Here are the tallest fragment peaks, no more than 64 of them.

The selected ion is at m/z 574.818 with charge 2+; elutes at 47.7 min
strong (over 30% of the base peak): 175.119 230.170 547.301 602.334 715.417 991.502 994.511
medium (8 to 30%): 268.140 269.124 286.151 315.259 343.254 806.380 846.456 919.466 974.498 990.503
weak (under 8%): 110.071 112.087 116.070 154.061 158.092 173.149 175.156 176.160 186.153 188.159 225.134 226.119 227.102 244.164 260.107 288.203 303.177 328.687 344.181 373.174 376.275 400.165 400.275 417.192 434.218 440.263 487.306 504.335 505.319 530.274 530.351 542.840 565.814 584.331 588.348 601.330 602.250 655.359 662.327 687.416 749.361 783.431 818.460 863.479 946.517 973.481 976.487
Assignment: (tmt)-LGSDLMQR (0.99)
PTMs: a TMT 6/10/11-plex tag on the N-terminus; Molecular formula: C45[13C]4H86N13[15N]O15S; Monoisotopic mass: 1147.6222 Da; Matched intensity: 66%; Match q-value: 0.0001; Precursor neutral mass: 1147.621 Da; Residues the ladder does not order: none
Ions assigned:
602.334	b4
547.301	y4
230.170	whole tag
715.417	b5
175.119	y1
846.456	b6
806.380	y7
286.151	y2-NH3
343.254	b1
315.259	a1
158.092	y1-NH3
417.192	y3-NH3
400.275	b2
818.460	a6
303.177	y2
487.306	b3
565.814	precursor-H2O^2+
434.218	y3
260.107	internal MQ
662.327	y5
749.361	y6
373.174	internal GSDL
530.274	y4-NH3
112.087	imm(R-NH3)

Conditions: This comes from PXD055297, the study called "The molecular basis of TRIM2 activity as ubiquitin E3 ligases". Species listed for the study: Homo sapiens and Mus musculus. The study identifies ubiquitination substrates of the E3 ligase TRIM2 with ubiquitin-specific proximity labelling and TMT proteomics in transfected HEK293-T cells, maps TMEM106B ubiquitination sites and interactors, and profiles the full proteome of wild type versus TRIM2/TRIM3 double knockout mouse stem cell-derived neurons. Conditions of this sample: method: TMT isobaric labelling, high pH reversed-phase fractionation, nanoLC-MS/MS DDA; fraction: fraction 11. Proteolytic enzyme: trypsin. The peptide ions were fragmented by HCD.